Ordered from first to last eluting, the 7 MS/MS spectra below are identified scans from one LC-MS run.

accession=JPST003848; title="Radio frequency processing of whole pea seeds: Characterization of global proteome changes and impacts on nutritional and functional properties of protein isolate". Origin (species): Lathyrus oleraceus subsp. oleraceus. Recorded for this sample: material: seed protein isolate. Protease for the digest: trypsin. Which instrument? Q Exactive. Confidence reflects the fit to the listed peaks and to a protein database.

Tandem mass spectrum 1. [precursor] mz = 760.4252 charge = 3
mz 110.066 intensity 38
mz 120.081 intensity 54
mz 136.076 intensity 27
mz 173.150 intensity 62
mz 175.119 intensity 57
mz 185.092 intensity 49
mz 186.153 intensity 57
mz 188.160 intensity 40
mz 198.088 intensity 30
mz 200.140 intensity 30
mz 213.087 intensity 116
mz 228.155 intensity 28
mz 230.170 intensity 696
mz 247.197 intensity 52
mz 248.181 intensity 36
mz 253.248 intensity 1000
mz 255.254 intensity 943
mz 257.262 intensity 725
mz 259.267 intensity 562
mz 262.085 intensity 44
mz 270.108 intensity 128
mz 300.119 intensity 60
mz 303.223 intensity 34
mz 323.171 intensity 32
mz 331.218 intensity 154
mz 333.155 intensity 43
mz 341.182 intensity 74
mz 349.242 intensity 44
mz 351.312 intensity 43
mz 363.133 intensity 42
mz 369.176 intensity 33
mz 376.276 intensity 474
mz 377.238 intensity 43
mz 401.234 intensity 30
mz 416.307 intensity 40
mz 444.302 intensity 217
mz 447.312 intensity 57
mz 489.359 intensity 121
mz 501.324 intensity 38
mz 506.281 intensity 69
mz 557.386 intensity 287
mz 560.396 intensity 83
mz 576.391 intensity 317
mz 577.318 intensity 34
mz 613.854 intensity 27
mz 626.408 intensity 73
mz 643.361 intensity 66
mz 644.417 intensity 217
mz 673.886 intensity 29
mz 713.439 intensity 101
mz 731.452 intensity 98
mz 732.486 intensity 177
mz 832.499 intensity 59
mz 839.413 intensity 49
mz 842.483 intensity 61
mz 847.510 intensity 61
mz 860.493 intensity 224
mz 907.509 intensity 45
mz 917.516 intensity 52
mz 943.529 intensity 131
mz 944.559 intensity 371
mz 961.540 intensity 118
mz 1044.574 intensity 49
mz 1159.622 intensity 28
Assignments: 230.170 tag ion, 270.108 internal-PDG, 303.223 a1, 331.218 b1, 363.133 internal-TM[+15.9949]N, 369.176 internal-PDGV, 376.276 y1, 416.307 a2, 444.302 b2, 489.359 y2, 557.386 b3, 576.391 y3, 626.408 b4-H2O, 644.417 b4, 713.439 b5-H2O, 731.452 b5, 732.486 y5, 832.499 a6, 842.483 b6-H2O, 847.510 y6, 860.493 b6, 943.529 b7-H2O, 944.559 y7, 961.540 b7, 1044.574 b8-CH4SO
First choice: [+229.1629]-TILSSETM[+15.9949]NIPDGVSIK[+229.1629], probability 99%
Precursor mass error: +1.8 ppm
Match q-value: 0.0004

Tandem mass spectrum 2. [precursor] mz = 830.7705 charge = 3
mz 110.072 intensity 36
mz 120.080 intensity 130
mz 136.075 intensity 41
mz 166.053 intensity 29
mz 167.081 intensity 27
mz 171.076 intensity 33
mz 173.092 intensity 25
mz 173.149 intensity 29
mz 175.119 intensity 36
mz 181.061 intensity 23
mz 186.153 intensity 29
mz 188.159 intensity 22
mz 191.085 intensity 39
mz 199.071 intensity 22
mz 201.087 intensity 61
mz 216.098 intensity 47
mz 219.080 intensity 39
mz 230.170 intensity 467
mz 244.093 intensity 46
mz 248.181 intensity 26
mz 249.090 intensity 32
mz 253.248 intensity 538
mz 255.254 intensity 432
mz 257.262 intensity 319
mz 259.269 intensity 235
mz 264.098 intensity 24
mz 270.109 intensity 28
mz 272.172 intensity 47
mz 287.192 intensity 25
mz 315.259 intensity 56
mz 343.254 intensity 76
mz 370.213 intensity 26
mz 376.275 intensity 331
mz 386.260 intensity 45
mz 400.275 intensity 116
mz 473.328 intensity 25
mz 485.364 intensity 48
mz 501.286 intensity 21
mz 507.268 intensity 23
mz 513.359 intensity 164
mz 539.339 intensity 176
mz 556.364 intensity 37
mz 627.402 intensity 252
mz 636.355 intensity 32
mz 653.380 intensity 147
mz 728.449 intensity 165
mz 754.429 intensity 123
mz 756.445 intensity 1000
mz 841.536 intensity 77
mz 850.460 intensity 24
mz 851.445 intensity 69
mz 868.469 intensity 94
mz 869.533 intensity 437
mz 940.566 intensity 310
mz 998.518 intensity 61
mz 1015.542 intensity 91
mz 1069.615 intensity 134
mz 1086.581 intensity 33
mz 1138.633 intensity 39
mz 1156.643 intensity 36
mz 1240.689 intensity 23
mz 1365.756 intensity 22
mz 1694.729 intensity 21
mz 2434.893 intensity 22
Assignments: 120.080 Imm-F, 136.075 Imm-Y, 173.092 internal-AE-CO, 191.085 internal-M[+15.9949]A-CO, 201.087 internal-AE, 216.098 internal-NT, 219.080 internal-M[+15.9949]A, 230.170 tag ion, 244.093 internal-NE, 249.090 internal-TM[+15.9949], 315.259 a1, 343.254 b1, 376.275 y1, 400.275 b2, 485.364 a3, 513.359 b3, 539.339 y2, 627.402 b4, 636.355 y3-NH3, 653.380 y3, 728.449 a5, 754.429 y4, 756.445 b5, 841.536 a6, 850.460 y5-H2O, 851.445 y5-NH3, 868.469 y5, 869.533 b6, 940.566 b7, 998.518 y6-NH3, 1015.542 y6, 1069.615 b8, 1086.581 y7, 1138.633 b9-H2O, 1156.643 b9
First choice: [+229.1629]-IGINEIAESTM[+15.9949]AFNTNYK[+229.1629], probability 99%
Precursor mass error: +0.8 ppm
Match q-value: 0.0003

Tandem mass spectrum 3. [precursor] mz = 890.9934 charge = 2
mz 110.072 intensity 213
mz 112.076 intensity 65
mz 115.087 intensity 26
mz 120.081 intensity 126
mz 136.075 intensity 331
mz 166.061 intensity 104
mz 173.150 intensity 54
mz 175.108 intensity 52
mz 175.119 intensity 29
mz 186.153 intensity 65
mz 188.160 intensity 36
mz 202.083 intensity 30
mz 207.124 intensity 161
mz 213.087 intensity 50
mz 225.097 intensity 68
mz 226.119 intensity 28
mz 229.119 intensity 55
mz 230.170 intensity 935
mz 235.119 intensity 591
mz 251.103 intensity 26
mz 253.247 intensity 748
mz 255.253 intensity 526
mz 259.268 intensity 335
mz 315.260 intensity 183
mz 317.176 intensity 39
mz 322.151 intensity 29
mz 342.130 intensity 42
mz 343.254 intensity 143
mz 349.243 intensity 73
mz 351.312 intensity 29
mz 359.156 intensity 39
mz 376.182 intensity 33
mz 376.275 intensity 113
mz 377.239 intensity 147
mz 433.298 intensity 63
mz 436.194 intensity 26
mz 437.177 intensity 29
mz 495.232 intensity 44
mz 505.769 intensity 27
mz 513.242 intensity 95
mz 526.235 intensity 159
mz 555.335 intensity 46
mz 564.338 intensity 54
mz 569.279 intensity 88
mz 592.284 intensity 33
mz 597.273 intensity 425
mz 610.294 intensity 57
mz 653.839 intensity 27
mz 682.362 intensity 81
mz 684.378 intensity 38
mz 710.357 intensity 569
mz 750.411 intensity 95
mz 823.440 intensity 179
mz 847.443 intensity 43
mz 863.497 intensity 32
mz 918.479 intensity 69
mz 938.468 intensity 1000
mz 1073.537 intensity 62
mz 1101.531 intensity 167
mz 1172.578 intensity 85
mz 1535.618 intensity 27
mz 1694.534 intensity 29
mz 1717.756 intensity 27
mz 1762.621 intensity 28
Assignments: 136.075 Imm-Y, 230.170 tag ion, 315.260 a1, 343.254 b1, 376.275 y1, 433.298 y2, 555.335 b3, 564.338 y3, 684.378 b4, 750.411 y4, 847.443 b5, 863.497 y5, 918.479 b6
First choice: [+229.1629]-LPDEYAIWMGK[+229.1629], probability 90%
Precursor mass error: +4.9 ppm
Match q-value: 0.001

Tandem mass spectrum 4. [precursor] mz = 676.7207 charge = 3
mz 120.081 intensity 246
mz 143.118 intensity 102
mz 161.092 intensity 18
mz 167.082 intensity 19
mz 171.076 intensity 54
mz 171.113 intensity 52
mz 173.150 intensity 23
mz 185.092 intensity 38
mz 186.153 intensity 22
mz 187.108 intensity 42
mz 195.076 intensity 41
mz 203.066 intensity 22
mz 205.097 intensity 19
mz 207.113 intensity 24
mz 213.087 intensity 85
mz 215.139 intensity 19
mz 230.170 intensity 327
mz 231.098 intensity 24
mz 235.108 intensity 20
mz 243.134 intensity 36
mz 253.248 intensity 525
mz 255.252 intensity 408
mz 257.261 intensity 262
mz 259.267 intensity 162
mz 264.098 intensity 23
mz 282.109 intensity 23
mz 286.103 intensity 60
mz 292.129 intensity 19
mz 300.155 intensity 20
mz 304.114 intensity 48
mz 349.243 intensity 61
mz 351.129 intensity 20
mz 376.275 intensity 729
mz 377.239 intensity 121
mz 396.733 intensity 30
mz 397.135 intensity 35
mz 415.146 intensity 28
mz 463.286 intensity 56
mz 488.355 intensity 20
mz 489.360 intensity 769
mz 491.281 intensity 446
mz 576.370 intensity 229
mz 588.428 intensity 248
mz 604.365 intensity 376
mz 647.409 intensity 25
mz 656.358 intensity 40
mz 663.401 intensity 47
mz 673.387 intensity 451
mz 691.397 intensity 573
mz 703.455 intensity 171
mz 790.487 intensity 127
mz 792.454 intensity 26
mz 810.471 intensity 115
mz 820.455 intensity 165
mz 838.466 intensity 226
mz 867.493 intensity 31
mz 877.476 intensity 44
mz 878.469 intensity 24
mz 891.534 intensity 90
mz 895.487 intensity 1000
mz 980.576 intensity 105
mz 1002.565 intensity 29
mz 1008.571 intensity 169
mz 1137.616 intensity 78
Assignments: 120.081 Imm-F, 143.118 internal-GL-CO, 171.113 internal-GL, 203.066 internal-SD, 205.097 internal-FG, 207.113 internal-SF-CO, 213.087 internal-ET-H2O, 215.139 internal-LE-CO, 230.170 tag ion, 231.098 internal-ET, 235.108 internal-SF, 243.134 internal-LE, 286.103 internal-TSD-H2O, 292.129 internal-SFG, 300.155 internal-GLE, 304.114 internal-TSD, 349.243 a1, 376.275 y1, 377.239 b1, 463.286 a2, 489.360 y2, 491.281 b2, 576.370 a3, 588.428 y3, 604.365 b3, 663.401 a4, 673.387 b4-H2O, 691.397 b4, 703.455 y4, 790.487 y5, 810.471 a5, 820.455 b5-H2O, 838.466 b5, 867.493 a6, 877.476 b6-H2O, 878.469 b6-NH3, 891.534 y6, 895.487 b6, 980.576 a7, 1002.565 y7-H2O, 1008.571 b7, 1137.616 b8
First choice: [+229.1629]-FNISFGLETSDVLK[+229.1629], probability 99%
Precursor mass error: +2.8 ppm
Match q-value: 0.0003

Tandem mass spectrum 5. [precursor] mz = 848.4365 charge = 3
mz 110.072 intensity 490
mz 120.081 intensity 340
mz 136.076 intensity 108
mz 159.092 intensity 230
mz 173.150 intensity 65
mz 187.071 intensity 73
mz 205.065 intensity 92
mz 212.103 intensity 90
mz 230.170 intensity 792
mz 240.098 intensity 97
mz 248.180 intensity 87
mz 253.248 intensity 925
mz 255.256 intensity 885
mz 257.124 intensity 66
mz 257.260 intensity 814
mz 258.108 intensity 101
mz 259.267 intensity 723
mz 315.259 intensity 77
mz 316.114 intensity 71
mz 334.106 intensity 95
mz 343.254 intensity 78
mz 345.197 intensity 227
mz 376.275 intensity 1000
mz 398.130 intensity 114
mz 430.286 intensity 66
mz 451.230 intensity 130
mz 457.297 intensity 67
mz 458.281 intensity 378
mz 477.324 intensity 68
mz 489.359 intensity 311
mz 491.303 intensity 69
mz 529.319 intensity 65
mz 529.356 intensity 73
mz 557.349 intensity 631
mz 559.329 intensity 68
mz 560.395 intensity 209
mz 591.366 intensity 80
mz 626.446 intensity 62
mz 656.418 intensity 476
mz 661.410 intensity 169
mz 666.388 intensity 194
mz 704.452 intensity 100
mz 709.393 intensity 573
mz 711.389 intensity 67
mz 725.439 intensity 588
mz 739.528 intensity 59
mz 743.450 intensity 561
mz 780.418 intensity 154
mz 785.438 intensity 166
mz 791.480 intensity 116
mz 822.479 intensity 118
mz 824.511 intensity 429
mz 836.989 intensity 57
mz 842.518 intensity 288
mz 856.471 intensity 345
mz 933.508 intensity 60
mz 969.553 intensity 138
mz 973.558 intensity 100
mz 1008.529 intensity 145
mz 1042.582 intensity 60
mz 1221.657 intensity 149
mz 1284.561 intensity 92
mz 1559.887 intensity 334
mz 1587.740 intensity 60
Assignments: 230.170 tag ion, 316.114 internal-GEE, 334.106 internal-M[+15.9949]GE, 345.197 b1, 376.275 y1, 430.286 a2, 458.281 b2, 489.359 y2, 529.356 a3, 557.349 b3, 560.395 y3, 656.418 b4, 709.393 y4, 725.439 b5-H2O, 743.450 b5, 822.479 y5, 824.511 b6-H2O, 842.518 b6, 933.508 y6-NH3, 973.558 b7, 1042.582 b8-H2O
First choice: [+229.1629]-DLVVSVMSAM[+15.9949]GEEQIC[+45.9877]ALK[+229.1629], probability 90%
Further peaks fit a co-eluting peptide: [+229.1629]-INAEGAALQGSGWVWLGLDK[+229.1629]/3 at m/z 848.47, with 457.297 b2, 491.303 y2, 661.410 y4, 785.438 b6, 856.471 b7, 969.553 b8

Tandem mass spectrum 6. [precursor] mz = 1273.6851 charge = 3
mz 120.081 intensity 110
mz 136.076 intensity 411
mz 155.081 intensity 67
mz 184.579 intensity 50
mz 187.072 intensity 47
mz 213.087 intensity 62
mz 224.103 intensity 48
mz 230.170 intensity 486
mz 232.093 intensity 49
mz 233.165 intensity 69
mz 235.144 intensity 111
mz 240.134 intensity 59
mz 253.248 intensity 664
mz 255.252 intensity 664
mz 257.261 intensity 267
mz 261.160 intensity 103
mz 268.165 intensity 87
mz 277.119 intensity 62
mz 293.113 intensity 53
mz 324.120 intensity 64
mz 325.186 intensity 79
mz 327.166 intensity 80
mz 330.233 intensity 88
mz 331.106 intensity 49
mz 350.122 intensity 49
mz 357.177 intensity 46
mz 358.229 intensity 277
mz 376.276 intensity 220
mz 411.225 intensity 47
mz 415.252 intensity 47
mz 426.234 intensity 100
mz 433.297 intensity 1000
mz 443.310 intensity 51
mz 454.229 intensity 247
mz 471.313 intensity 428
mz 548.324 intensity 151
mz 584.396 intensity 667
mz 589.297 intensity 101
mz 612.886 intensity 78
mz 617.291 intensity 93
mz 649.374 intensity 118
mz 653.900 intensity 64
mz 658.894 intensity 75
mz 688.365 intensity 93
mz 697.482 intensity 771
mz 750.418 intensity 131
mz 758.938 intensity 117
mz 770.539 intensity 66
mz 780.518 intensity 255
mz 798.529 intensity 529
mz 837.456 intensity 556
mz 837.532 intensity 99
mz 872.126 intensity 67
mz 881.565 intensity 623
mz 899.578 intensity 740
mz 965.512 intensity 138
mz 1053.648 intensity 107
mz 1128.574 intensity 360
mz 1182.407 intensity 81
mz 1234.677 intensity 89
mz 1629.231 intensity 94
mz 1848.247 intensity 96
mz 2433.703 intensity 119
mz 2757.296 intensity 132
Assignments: 120.081 Imm-F, 136.076 Imm-Y, 155.081 internal-PG, 187.072 internal-GE, 230.170 tag ion, 232.093 internal-SGS, 233.165 internal-LF-CO, 261.160 internal-LF, 268.165 internal-PGL, 277.119 internal-FE, 293.113 internal-EY, 325.186 y4++, 330.233 a1, 357.177 internal-TTPG, 358.229 b1, 376.276 y1, 433.297 y2, 454.229 internal-PGLGE, 471.313 b2, 548.324 y3, 584.396 b3, 617.291 internal-PGLGEY, 649.374 y4, 697.482 b4, 750.418 y5, 770.539 a5, 780.518 b5-H2O, 798.529 b5, 837.456 y6, 881.565 b6-H2O, 899.578 b6, 965.512 y7, 1053.648 b8, 1128.574 y8
First choice: [+229.1629]-QLLLTTPGLGEYVSGSILFEETLYQSTTDGK[+229.1629], probability 99%
Precursor mass error: +1.4 ppm
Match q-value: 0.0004

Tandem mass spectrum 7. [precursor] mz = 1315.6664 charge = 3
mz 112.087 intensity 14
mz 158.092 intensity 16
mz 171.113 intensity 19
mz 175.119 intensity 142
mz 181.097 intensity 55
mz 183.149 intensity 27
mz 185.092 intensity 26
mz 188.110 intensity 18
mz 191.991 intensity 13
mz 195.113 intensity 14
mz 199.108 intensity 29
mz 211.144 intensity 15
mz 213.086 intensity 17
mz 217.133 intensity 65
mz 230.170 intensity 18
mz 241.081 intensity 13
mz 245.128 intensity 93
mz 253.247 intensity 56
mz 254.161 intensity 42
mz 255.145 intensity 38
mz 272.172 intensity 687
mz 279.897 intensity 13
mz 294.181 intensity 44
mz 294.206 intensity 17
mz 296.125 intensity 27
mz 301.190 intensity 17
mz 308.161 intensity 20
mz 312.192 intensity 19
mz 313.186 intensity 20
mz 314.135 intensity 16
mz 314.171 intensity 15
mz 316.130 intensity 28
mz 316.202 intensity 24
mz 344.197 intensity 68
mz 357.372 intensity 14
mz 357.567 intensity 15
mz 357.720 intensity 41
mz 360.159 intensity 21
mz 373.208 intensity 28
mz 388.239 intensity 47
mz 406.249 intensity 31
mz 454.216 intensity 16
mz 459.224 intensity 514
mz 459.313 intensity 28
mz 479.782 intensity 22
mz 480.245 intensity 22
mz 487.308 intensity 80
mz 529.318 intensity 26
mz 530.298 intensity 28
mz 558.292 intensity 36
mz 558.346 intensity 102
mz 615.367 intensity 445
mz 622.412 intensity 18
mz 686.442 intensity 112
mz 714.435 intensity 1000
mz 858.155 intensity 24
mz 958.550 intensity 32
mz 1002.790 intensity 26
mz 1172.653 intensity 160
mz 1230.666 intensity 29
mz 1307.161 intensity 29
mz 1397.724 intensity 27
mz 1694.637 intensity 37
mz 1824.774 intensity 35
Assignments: 112.087 Imm-R-NH3, 158.092 y1-NH3, 171.113 internal-AV, 175.119 y1, 181.097 internal-PT-H2O, 183.149 internal-IP-CO, 185.092 internal-DP-CO, 199.108 internal-PT, 211.144 internal-IP, 213.086 internal-DP, 217.133 internal-PF-CO, 230.170 tag ion, 245.128 internal-PF, 254.161 y2-H2O, 255.145 y2-NH3, 272.172 y2, 294.181 internal-PTI-H2O, 296.125 internal-DPT-H2O, 312.192 internal-PTI, 314.135 internal-DPT, 314.171 internal-VDV, 316.130 internal-EW, 344.197 internal-VPF, 360.159 internal-MLD, 388.239 b2, 459.224 internal-PFVD, 459.313 a3, 487.308 b3, 558.292 internal-PFVDV, 558.346 b4, 615.367 b5, 686.442 a6, 714.435 b6, 958.550 b8, 1172.653 b10
First choice: [+229.1629]-SAVAGVPFVDVVTTMLDPTIPLTTSEWEEWGDPR, probability 90%
Precursor mass error: +0.4 ppm
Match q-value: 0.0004